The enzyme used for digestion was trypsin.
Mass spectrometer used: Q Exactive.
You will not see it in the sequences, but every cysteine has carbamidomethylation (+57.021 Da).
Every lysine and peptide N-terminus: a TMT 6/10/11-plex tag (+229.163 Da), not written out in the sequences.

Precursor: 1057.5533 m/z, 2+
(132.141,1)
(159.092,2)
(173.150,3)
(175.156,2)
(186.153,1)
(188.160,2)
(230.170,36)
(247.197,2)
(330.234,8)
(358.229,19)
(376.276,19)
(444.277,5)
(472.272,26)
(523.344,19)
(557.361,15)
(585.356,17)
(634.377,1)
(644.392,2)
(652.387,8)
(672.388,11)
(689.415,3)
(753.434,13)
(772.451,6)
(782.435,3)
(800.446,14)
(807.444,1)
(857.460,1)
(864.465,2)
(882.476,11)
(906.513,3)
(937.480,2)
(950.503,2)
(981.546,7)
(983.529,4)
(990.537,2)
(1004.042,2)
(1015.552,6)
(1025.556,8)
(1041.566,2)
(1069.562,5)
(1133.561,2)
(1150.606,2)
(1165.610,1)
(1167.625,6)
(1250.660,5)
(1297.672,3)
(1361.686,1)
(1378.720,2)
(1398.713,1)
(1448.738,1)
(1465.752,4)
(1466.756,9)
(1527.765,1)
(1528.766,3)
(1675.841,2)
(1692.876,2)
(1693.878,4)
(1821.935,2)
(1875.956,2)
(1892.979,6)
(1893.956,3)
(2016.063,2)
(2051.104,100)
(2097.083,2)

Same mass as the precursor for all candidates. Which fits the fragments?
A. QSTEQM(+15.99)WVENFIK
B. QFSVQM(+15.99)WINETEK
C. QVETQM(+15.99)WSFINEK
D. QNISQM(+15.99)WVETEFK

Final answer: D, QNISQM(+15.99)WVETEFK.

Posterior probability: 99%
Matched peaks:
- 159.092: imm. W
- 230.170: cleaved tag
- 330.234: a1
- 358.229: b1
- 376.276: y1
- 444.277: a2
- 472.272: b2
- 523.344: y2
- 557.361: a3
- 585.356: b3
- 634.377: y3-H2O
- 644.392: a4
- 652.387: y3
- 672.388: b4
- 753.434: y4
- 772.451: a5
- 782.435: b5-H2O
- 800.446: b5
- 864.465: y5-H2O
- 882.476: y5
- 981.546: y6
- 1025.556: p-CH4SO++
- 1069.562: b7-CH4SO
- 1133.561: b7
- 1150.606: y7-NH3
- 1167.625: y7
- 1250.660: y8-CH4SO
- 1297.672: b9-CH4SO
- 1378.720: y9-CH4SO
- 1398.713: b10-CH4SO
- 1465.752: y10-CH4SO
- 1527.765: b11-CH4SO
- 1692.876: y12-CH4SO